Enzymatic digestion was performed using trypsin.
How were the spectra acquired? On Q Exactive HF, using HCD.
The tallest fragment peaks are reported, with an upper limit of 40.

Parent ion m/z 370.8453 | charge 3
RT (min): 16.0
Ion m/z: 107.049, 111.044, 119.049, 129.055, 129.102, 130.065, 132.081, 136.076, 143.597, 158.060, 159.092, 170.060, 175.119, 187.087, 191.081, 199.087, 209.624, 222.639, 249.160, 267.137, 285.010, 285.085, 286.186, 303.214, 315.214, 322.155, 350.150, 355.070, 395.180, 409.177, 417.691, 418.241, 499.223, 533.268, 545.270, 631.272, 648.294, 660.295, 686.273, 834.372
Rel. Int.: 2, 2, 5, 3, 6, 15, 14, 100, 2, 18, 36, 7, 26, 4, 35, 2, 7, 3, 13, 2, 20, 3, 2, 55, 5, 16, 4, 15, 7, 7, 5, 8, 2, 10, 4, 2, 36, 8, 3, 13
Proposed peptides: {"IYWDDDKR": 0.99}
Mods: none
Elemental formula: C50H71N13O16
Calculated monoisotopic mass: 1109.5142 Da
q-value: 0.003
Observed mass: 1109.514 Da
Residues whose order the peaks leave open: none
Fragment assignments:
175.119,y1
303.214,y2
418.241,y3
209.624,y3(2+)
533.268,y4
267.137,y4(2+)
648.294,y5
834.372,y6
417.691,y6(2+)
499.223,y7(2+)
286.186,y2-17
143.597,y2-17(2+)
631.272,y5-17
409.177,y6-17(2+)
249.160,a2
322.155,int. YW-28
350.150,int. YW
136.076,imm Y
159.092,imm W